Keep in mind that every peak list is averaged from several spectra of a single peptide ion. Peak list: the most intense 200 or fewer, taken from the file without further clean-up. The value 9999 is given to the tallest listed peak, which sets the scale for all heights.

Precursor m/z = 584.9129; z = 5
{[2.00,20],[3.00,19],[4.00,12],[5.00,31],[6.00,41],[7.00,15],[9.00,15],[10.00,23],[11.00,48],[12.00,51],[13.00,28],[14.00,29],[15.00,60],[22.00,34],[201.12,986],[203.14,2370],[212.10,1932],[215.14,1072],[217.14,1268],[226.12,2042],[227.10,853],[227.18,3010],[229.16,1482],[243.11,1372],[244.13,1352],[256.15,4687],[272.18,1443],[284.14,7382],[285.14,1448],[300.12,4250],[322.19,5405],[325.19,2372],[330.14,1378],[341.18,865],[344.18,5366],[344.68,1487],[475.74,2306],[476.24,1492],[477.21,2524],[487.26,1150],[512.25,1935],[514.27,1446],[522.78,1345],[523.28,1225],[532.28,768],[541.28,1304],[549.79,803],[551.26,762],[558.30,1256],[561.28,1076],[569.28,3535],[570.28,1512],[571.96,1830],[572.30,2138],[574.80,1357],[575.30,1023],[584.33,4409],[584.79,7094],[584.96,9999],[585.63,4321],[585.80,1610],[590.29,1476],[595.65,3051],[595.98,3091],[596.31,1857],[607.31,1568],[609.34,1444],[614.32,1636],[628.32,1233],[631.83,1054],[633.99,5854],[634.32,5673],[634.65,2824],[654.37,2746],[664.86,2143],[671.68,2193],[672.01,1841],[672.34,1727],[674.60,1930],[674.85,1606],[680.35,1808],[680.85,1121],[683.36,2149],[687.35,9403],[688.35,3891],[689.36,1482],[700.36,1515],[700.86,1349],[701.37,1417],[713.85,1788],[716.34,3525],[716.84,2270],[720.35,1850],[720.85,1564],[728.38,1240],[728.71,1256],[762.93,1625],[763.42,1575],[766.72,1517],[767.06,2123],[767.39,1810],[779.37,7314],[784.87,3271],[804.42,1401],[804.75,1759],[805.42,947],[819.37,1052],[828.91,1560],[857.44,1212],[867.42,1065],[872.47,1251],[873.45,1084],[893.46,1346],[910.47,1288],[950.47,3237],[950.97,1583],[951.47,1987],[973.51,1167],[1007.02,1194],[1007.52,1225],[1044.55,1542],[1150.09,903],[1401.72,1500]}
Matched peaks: 226.12 -> int. AAT-H2O, 227.18 -> b2, 243.11 -> y2, 244.13 -> int. AAT, 330.14 -> y3, 344.18 -> y6 2+, 344.68 -> y6 2+ isotope, 477.21 -> y4, 487.26 -> y9 2+, 512.25 -> int. PWID, 514.27 -> y10-NH3 2+, 522.78 -> y10 2+, 523.28 -> y10 2+ isotope, 532.28 -> int. PLFSS, 549.79 -> y11-NH3 2+, 558.30 -> y11 2+, 569.28 -> int. PWIDG, 570.28 -> int. PWIDG isotope, 571.96 -> y16 3+, 572.30 -> y16 3+ isotope, 590.29 -> y5, 595.65 -> y17 3+, 595.98 -> y17 3+ isotope, 596.31 -> y17 3+ 2nd isotope, 631.83 -> y12 2+, 633.99 -> y18 3+, 634.32 -> y18 3+ isotope, 634.65 -> y18 3+ 2nd isotope, 671.68 -> y19 3+, 672.01 -> y19 3+ isotope, 672.34 -> y19 3+ 2nd isotope, 687.35 -> y6, 688.35 -> y6 isotope, 689.36 -> y6 2nd isotope, 700.36 -> y13 2+, 700.86 -> y13 2+ isotope, 701.37 -> y13 2+ 2nd isotope, 728.38 -> y21 3+, 728.71 -> y21 3+ isotope, 766.72 -> y22 3+, 767.06 -> y22 3+ isotope, 767.39 -> y22 3+ 2nd isotope, 804.42 -> y23 3+, 804.75 -> y23 3+ isotope, 857.44 -> y16 2+, 872.47 -> y8, 950.47 -> y18 2+, 950.97 -> y18 2+ isotope, 951.47 -> y18 2+ 2nd isotope, 973.51 -> y9, 1007.02 -> y19 2+, 1007.52 -> y19 2+ isotope, 1044.55 -> y10
Peptide: LLPWIDGLLDAGEKHFAATGKPLFSSH (firm)
Mods: none | Calculated mass: 2919.5283 Da | Cleavages seen: 19 of 26 | Protein match: Fructose-bisphosphate aldolase class 2 (fbaA, P0AB71) | Species: Escherichia coli | Order not shown by the fragments: P3-W4, G7-L8, G12-K14, G20-K21, S26-H27

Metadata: The sample comes from Escherichia coli. Precursors were fragmented using HCD.